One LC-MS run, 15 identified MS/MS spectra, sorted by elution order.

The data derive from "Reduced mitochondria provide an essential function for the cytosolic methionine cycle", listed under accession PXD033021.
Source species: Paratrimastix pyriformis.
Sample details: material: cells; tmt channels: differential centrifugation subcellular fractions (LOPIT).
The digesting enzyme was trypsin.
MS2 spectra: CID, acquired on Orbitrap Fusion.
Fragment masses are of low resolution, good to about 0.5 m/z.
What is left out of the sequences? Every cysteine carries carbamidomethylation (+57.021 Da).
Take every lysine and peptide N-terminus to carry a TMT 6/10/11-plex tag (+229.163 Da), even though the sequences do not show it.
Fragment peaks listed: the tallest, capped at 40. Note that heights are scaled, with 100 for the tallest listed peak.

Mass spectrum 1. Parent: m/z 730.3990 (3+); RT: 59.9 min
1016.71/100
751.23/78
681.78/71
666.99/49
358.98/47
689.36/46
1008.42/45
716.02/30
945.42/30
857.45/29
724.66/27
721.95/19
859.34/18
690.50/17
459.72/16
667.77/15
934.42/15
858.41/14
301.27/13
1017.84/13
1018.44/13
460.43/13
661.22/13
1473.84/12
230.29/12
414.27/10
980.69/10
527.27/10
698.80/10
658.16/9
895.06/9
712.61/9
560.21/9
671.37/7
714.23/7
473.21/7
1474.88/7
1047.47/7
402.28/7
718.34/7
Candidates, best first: {"ATASEPAPTSESDIAKR": "high"}
Formula: C87[13C]8H159N23[15N]2O33
Share of listed intensity explained: 54%
Neutral mass: 2188.175 Da
Fragment matches: b1 = 301.27 | y4²⁺ = 358.98 | b2 = 402.28 | y6²⁺ = 459.72 | b3 = 473.21 | b4 = 560.21 | y10²⁺ = 666.99 | b5 = 689.36 | b5+i = 690.50 | precursor-H2O³⁺ = 724.66 | y12²⁺ = 751.23 | b7 = 857.45 | b7+i = 858.41 | y14²⁺ = 859.34 | y16²⁺ = 945.42 | b16²⁺ = 1008.42 | y7 = 1047.47 | b13 = 1473.84 | b13+i = 1474.88

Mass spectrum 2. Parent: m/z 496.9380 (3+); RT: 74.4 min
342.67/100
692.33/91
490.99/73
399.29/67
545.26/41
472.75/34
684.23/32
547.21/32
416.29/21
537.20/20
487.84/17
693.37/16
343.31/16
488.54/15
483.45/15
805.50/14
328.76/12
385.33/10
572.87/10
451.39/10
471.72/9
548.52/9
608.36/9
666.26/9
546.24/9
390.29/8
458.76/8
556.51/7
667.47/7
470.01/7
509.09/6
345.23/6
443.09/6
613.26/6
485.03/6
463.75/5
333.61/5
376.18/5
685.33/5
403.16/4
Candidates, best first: {"TTDHLFEAAVR": "high"}
Formula: C63[13C]4H106N17[15N]O20
Share of listed intensity explained: 78%
Neutral mass: 1487.792 Da
Fragment matches: b4²⁺ = 342.67 | y3 = 345.23 | b5-H2O²⁺ = 390.29 | b5²⁺ = 399.29 | y7²⁺ = 403.16 | y4 = 416.29 | y8²⁺ = 471.72 | b6²⁺ = 472.75 | precursor-H2O³⁺ = 490.99 | b7²⁺ = 537.20 | y5 = 545.26 | y5+i = 546.24 | b3 = 547.21 | b8²⁺ = 572.87 | b9²⁺ = 608.36 | b4-H2O = 666.26 | b4 = 684.23 | b4+i = 685.33 | y6 = 692.33 | y6+i = 693.37 | y7 = 805.50

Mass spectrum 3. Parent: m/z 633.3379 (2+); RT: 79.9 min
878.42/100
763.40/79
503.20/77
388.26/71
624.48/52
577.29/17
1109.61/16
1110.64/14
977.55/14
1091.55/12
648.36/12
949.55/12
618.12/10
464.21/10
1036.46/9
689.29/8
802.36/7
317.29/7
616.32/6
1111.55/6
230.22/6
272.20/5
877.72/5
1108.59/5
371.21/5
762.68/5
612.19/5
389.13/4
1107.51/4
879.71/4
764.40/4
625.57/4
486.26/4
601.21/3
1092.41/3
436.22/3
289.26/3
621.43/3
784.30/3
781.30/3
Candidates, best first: {"SFLADDVNR": "high"}
Formula: C52[13C]4H89N14[15N]O18
Share of listed intensity explained: 84%
Neutral mass: 1264.661 Da
Fragment matches: y2-NH3 = 272.20 | b1 = 317.29 | y3-NH3 = 371.21 | y3 = 388.26 | y3+i = 389.13 | a2 = 436.22 | b2 = 464.21 | y4-NH3 = 486.26 | y4 = 503.20 | b3 = 577.29 | y5-NH3 = 601.21 | y5 = 618.12 | precursor-H2O²⁺ = 624.48 | b4 = 648.36 | y6 = 689.29 | b5 = 763.40 | b5+i = 764.40 | y7-H2O = 784.30 | y7 = 802.36 | b6 = 878.42 | y8 = 949.55 | b7 = 977.55 | b8 = 1091.55 | b8+i = 1092.41

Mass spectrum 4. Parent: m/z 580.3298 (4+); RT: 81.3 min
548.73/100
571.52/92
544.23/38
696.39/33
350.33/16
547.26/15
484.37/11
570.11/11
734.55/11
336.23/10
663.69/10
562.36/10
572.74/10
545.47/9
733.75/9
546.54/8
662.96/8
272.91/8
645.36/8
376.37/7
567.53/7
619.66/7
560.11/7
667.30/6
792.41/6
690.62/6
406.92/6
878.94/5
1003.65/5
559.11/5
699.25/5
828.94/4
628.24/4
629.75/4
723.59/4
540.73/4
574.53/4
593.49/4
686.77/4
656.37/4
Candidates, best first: {"AAPTATATATATATATATPAK": "fairly high"}
Formula: C94[13C]8H174N24[15N]2O34
Share of listed intensity explained: 17%
Neutral mass: 2317.290 Da
Fragment matches: y1 = 376.37 | y3 = 544.23 | b4 or b11-H2O²⁺ = 570.11 | y4-NH3 = 628.24 | b12²⁺ = 629.75 | y4 = 645.36 | b13-H2O²⁺ = 656.37 | y12²⁺ = 667.30 | y5-NH3 = 699.25 | b18-H2O²⁺ = 878.94

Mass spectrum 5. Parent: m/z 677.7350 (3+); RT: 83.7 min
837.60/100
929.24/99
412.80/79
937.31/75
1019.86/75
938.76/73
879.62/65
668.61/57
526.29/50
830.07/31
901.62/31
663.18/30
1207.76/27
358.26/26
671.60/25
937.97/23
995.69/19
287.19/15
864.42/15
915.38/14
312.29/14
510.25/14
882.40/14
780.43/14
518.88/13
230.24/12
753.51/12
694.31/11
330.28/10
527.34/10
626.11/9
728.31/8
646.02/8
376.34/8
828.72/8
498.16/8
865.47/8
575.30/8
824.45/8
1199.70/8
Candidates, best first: {"GAPAPASTIPDRPVVVVR": "high"}
Formula: C88[13C]4H156N25[15N]O25
Share of listed intensity explained: 60%
Neutral mass: 2030.183 Da
Fragment matches: b1 = 287.19 | b5²⁺ = 312.29 | a2 = 330.28 | b2 = 358.26 | y7²⁺ = 412.80 | y9²⁺ = 518.88 | b4 = 526.29 | b4+i = 527.34 | y10²⁺ = 575.30 | y11²⁺ = 626.11 | y6 = 668.61 | b6 = 694.31 | y14²⁺ or a7 = 753.51 | y7 = 824.45 | y16-H2O²⁺ = 828.72 | b15²⁺ = 830.07 | y16²⁺ = 837.60 | b16²⁺ = 879.62 | b8 = 882.40 | b17²⁺ = 929.24 | b9 = 995.69 | b11 = 1207.76

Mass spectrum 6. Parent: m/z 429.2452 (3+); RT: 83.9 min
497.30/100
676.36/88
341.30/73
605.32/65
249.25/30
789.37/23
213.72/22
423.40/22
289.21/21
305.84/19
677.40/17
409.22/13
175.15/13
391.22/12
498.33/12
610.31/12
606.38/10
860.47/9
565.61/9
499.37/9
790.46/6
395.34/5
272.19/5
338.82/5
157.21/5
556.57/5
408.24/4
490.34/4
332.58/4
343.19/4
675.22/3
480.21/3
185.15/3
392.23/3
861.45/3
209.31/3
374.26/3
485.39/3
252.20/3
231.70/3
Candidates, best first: {"LFDALAHNR": "high"}
Formula: C55[13C]4H93N16[15N]O15
Share of listed intensity explained: 90%
Neutral mass: 1284.714 Da
Fragment matches: y1 = 175.15 | y3²⁺ = 213.72 | y4²⁺ = 249.25 | y2-NH3 = 272.19 | y2 = 289.21 | y5²⁺ = 305.84 | b4²⁺ = 338.82 | y6²⁺ = 341.30 | b1 = 343.19 | b5²⁺ = 395.34 | y3-H2O = 408.24 | y3-NH3 = 409.22 | precursor-H2O³⁺ = 423.40 | y4-NH3 = 480.21 | b2 = 490.34 | y4 = 497.30 | y4+i = 498.33 | b8²⁺ = 556.57 | b3 = 605.32 | b3+i = 606.38 | y5 = 610.31 | b4 = 676.36 | b4+i = 677.40 | b5 = 789.37 | b5+i = 790.46 | b6 = 860.47 | b6+i = 861.45

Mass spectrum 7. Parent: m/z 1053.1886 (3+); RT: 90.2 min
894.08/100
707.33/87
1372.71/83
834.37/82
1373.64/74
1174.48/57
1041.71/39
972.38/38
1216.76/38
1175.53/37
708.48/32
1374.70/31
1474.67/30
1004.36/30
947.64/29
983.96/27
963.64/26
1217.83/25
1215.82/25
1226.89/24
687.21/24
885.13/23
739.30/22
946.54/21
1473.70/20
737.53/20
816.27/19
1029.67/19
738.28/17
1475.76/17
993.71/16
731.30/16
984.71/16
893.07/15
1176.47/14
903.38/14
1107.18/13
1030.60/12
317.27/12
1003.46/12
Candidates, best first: {"SPPPVPAATPAPEATATPTPSSSPNDDAER": "fairly high"}
Formula: C132[13C]4H214N35[15N]O50
Share of listed intensity explained: 41%
Neutral mass: 3156.544 Da
Fragment matches: b1 = 317.27 | y13²⁺ = 687.21 | b5 = 707.33 | b5+i = 708.48 | y14²⁺ = 737.53 | y7 = 816.27 | y8 = 903.38 | b8 = 946.54 | y19²⁺ = 972.38 | b9-H2O = 1029.67 | b9-H2O+i = 1030.60 | y11 = 1174.48 | y11+i = 1175.53 | b11 = 1215.82 | y13 or y28²⁺ = 1372.71 | y14 = 1473.70

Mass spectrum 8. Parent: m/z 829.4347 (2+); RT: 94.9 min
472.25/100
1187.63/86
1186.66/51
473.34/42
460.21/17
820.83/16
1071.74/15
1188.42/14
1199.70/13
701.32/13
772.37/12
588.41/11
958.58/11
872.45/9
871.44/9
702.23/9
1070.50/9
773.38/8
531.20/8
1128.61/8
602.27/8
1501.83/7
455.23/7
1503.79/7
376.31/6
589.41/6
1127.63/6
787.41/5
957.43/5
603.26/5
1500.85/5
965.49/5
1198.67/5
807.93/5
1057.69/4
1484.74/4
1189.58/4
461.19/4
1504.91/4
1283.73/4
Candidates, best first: {"DDAAVAVSLDPAER": "high"}
Formula: C67[13C]4H117N18[15N]O26
Share of listed intensity explained: 57%
Neutral mass: 1656.855 Da
Fragment matches: y4-NH3 = 455.23 | b2 = 460.21 | b2+i = 461.19 | y4 = 472.25 | y4+i = 473.34 | b3 = 531.20 | b4 = 602.27 | b5 = 701.32 | b6 = 772.37 | y7 = 787.41 | b7 = 871.44 | y9 = 957.43 | b8 = 958.58 | b9 = 1071.74 | y11 = 1127.63 | b10 = 1186.66 | y12 = 1198.67 | b11 = 1283.73

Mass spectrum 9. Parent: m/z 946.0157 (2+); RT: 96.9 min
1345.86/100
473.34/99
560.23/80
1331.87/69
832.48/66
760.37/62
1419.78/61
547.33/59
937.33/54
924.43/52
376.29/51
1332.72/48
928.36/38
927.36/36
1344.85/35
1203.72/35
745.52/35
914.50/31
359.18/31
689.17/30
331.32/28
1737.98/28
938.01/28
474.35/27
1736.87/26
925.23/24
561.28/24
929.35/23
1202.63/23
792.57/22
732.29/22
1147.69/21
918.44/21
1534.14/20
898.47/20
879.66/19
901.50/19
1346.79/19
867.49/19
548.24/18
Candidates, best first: {"ESTPTSIWAESPK": "high"}
Formula: C79[13C]8H137N17[15N]2O27
Share of listed intensity explained: 55%
Neutral mass: 1890.017 Da
Fragment matches: a1 = 331.32 | b1 = 359.18 | y1 = 376.29 | y2 = 473.34 | y2+i = 474.35 | b3 = 547.33 | b3+i = 548.24 | y3 = 560.23 | y3+i = 561.28 | y4 = 689.17 | b5 = 745.52 | y5 = 760.37 | b6 = 832.48 | precursor-H2O²⁺ = 937.33 | b9 = 1202.63 | b10 = 1331.87 | b10+i = 1332.72 | y10 = 1344.85

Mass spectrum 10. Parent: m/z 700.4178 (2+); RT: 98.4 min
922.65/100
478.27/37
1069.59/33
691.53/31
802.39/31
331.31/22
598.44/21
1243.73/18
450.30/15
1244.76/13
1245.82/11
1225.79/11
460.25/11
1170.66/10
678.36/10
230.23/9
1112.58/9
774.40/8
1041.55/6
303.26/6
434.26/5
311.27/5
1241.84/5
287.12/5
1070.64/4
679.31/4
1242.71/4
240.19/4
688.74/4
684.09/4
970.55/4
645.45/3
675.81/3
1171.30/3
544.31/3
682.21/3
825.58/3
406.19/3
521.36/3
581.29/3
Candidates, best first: {"TFPQVPAAAIR": "high"}
Formula: C62[13C]4H107N16[15N]O16
Share of listed intensity explained: 73%
Neutral mass: 1398.821 Da
Fragment matches: a1 = 303.26 | b1 = 331.31 | a2 = 450.30 | b2-H2O = 460.25 | b2 = 478.27 | y6-NH3 = 581.29 | y6 = 598.44 | precursor-H2O²⁺ = 691.53 | a5 = 774.40 | b5 = 802.39 | y8 = 825.58 | y9 = 922.65 | b7 = 970.55 | b8 = 1041.55 | y10 = 1069.59 | y10+i = 1070.64 | b9 = 1112.58 | b10 = 1225.79

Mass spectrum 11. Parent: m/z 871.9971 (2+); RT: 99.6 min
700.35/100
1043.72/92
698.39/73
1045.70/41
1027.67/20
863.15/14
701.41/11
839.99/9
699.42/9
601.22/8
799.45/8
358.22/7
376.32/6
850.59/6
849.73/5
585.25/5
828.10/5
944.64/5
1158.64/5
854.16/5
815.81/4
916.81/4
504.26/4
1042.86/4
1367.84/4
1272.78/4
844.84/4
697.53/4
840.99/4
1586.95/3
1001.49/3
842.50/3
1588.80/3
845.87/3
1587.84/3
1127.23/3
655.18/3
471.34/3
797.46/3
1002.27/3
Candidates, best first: {"QLNDPFTPPGAK": "high"}
Formula: C74[13C]8H129N17[15N]2O22
Share of listed intensity explained: 81%
Neutral mass: 1741.980 Da
Fragment matches: y1 = 376.32 | b2 = 471.34 | y3 = 504.26 | b3 = 585.25 | y4 = 601.22 | y5 = 698.39 | y5+i = 699.42 | b4 = 700.35 | b4+i = 701.41 | b5 = 797.46 | y6 = 799.45 | precursor-H2O²⁺ = 863.15 | b6 = 944.64 | b7-H2O = 1027.67 | y8 = 1043.72 | b7 = 1045.70 | y9 = 1158.64 | y10 = 1272.78

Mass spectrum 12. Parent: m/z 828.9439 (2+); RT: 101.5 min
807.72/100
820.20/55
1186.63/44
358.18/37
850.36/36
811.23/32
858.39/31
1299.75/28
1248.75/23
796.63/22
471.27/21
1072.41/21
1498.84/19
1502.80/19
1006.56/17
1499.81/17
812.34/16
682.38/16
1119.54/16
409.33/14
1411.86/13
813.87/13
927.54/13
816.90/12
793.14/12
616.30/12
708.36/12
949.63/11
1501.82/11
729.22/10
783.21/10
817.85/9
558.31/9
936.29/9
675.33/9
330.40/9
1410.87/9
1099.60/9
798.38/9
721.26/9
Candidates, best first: {"QISYEVGLEYAR": "high"}
Formula: C72[13C]4H118N17[15N]O23
Share of listed intensity explained: 60%
Neutral mass: 1655.873 Da
Fragment matches: a1 = 330.40 | b1 = 358.18 | y3 = 409.33 | b2 = 471.27 | b3 = 558.31 | y6 = 708.36 | b4 = 721.26 | y7 = 807.72 | precursor-H2O²⁺ = 820.20 | b5 = 850.36 | y8 = 936.29 | b6 = 949.63 | b7 = 1006.56 | y9 = 1099.60 | b8 = 1119.54 | y10 = 1186.63 | b9 = 1248.75 | y11 = 1299.75 | b10 = 1411.86

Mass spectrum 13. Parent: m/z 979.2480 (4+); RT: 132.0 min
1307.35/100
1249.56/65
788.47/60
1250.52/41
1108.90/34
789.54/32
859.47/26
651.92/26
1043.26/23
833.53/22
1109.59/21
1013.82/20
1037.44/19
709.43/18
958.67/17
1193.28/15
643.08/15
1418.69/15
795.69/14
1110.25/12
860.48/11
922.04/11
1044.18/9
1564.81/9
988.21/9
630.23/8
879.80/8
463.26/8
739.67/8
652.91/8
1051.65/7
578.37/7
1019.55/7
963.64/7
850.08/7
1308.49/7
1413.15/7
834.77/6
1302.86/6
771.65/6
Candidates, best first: {"LLGAQAEGSNYVHLCMQNPAIDPNTMAPIDSK": "fairly high"}
Formula: C163[13C]8H275N43[15N]2O53S3
Share of listed intensity explained: 42%
Neutral mass: 3912.963 Da
Fragment matches: y2 = 463.26 | y3 = 578.37 | y10²⁺ = 651.92 | y11²⁺ = 709.43 | y5 = 788.47 | y5+i = 789.54 | y14²⁺ = 850.08 | y6 = 859.47 | y6+i = 860.48 | b15²⁺ = 922.04 | b17²⁺ = 1051.65 | b18²⁺ = 1108.90 | b21²⁺ = 1249.56 | y10 = 1302.86

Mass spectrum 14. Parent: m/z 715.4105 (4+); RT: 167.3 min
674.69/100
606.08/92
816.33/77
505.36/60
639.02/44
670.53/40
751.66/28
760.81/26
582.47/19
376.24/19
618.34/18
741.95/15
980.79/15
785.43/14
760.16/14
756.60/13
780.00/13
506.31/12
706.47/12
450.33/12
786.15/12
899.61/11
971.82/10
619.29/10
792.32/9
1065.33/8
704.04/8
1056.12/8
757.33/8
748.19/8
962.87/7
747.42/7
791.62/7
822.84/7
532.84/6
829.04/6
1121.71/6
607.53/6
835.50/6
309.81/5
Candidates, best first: {"ELNSYVEVLAATEPLTPALIEK": "fairly high"}
Formula: C125[13C]8H218N26[15N]2O40
Share of listed intensity explained: 82%
Neutral mass: 2857.613 Da
Fragment matches: y3²⁺ = 309.81 | y1 = 376.24 | y6²⁺ = 450.33 | y2 = 505.36 | y2+i = 506.31 | b7²⁺ = 532.84 | b8²⁺ = 582.47 | y9²⁺ = 606.08 | y3 = 618.34 | y3+i = 619.29 | b9²⁺ = 639.02 | y10²⁺ = 670.53 | b10²⁺ = 674.69 | y12-H2O²⁺ = 747.42 | b12-H2O²⁺ = 751.66 | y12²⁺ = 756.60 | b12²⁺ = 760.81 | y5-NH3 = 785.43 | y13²⁺ = 792.32 | b13-H2O²⁺ = 816.33 | y6 = 899.61 | y16²⁺ = 962.87 | b16-H2O²⁺ = 971.82 | b16²⁺ = 980.79

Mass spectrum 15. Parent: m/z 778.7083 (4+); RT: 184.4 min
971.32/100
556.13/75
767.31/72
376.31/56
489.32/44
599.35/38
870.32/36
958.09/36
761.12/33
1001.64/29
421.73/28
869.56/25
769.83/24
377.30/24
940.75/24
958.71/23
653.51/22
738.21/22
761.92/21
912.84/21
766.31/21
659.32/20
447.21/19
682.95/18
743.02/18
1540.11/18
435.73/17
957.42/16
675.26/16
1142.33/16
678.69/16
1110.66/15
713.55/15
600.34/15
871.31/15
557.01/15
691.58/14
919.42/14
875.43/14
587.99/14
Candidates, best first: {"EIIQGVQLSPAEYQEIALAGLGLLK": "fairly high"}
Formula: C137[13C]8H241N31[15N]2O41
Share of listed intensity explained: 34%
Neutral mass: 3110.804 Da
Fragment matches: y1 = 376.31 | y2 = 489.32 | b8²⁺ = 556.13 | y10²⁺ or b9²⁺ = 599.35 | y4 = 659.32 | b4 = 713.55 | b6 = 869.56 | y16²⁺ or b15²⁺ = 958.09 | y17²⁺ = 1001.64 | b8 = 1110.66 | b19²⁺ = 1142.33